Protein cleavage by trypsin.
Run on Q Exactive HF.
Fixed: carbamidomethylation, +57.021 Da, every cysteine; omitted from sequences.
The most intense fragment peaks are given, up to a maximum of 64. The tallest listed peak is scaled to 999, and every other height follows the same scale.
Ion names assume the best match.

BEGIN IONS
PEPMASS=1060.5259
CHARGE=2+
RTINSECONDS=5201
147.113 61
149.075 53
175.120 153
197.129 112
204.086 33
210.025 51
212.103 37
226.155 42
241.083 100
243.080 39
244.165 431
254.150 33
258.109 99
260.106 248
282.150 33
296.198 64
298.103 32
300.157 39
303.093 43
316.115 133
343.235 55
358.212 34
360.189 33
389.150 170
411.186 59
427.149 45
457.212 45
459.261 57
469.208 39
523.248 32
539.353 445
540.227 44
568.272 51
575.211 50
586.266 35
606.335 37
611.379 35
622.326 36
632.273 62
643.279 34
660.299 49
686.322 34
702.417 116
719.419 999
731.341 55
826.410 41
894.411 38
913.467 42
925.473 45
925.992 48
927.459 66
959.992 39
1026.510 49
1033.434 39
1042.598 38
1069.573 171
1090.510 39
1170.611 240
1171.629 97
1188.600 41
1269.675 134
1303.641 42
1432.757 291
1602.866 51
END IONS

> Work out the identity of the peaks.
  147.113 y1 +K
  244.165 y2 +P
  343.235 y3 +V
  539.353 y5 +PV
  702.417 y6 +Y
  1069.573 y9 +GFY
  1170.611 y10 +T
  1269.675 y11 +V
  1432.757 y12 +Y
  1602.866 y14 +GI
  260.106 b2 +MQ
  389.150 b3 +E
  575.211 b5 +EG
  226.155 y2-H2O
  243.080 b2-NH3
  197.129 int PV
  258.109 int QE
  296.198 int PVV
  298.103 int EEG-H2O
  300.157 int EGI
  316.115 int EEG
  360.189 int YPV
  459.261 int YPVV
  469.208 int TGFY

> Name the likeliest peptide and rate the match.
MQEEGIYVTGFYYPVVPK (99%)

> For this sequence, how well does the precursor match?
From the calculated m/z, 1060.5241, an error of +1.7 ppm follows.

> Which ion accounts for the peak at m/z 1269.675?
The ion observed at m/z 1269.675 is y11. It represents the last 11 residues (VTGFYYPVVPK), charge 1+.